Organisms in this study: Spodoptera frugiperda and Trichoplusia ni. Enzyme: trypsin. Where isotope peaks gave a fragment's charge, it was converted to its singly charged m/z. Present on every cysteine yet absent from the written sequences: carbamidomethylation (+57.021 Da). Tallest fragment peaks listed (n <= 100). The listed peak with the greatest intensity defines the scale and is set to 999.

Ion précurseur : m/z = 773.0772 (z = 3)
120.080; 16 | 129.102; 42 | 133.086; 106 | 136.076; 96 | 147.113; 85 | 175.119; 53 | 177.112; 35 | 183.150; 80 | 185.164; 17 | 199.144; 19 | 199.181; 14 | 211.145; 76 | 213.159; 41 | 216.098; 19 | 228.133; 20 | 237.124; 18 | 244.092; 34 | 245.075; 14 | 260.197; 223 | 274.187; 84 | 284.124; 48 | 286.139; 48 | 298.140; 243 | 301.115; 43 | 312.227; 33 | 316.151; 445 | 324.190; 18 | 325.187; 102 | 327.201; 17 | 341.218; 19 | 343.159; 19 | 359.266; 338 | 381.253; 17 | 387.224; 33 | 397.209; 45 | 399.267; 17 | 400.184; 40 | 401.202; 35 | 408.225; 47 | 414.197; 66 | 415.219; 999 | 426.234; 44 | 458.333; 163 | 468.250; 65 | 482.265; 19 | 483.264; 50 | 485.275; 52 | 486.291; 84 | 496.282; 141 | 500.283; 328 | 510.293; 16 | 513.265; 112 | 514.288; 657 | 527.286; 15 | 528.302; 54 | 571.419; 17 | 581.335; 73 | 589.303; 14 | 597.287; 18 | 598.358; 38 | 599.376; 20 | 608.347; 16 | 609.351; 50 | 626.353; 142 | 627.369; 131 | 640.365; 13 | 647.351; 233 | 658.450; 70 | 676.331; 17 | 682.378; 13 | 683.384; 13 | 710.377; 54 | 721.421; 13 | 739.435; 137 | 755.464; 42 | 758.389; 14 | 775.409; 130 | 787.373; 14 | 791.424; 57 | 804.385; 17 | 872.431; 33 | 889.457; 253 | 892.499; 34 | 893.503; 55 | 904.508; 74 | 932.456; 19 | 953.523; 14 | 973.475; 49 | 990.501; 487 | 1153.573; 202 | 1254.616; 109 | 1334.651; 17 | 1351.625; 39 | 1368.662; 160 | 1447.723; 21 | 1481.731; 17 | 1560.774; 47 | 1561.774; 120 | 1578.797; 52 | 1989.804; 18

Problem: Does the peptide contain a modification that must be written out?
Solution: No, there is none to report.

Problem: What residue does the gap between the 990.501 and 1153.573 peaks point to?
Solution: The residue mass of tyrosine (Y) is 163.063, which matches the gap of 163.072.

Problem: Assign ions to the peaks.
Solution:
mz,ion
175.119,y1 +R
274.187,y2 +V
500.283,y4 +PE
647.351,y5 +F
775.409,y6 +Q
889.457,y7 +N
990.501,y8 +T
1153.573,y9 +Y
1254.616,y10 +T
1368.662,y11 +N
1481.731,y12 +L
1578.797,y13 +P
286.139,b3 +LGD
414.197,b4 +Q
513.265,b5 +V
626.353,b6 +L
739.435,b7 +I
482.265,y4-H2O
483.264,y4-NH3
758.389,y6-NH3
872.431,y7-NH3
973.475,y8-NH3
1351.625,y11-NH3
676.331,y11-NH3(2+)
1560.774,y13-H2O
1561.774,y13-NH3
608.347,b6-H2O
721.421,b7-H2O
485.275,a5
598.358,a6
301.115,internal GDQ
325.187,internal PLN
341.218,internal QVL
343.159,internal DQV
400.184,internal GDQV
426.234,internal PLNT
120.080,immonium F
136.076,immonium Y

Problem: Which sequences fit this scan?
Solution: {"LGDQVLIPLNTYTNQFPEVR": "99%"}

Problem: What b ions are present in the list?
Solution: b3, b4, b5, b6 and b7.

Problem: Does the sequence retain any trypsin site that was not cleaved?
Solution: No, none.

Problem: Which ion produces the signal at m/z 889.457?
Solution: m/z 889.457 is assigned as y7, that is, the last 7 residues (NQFPEVR), charge 1+.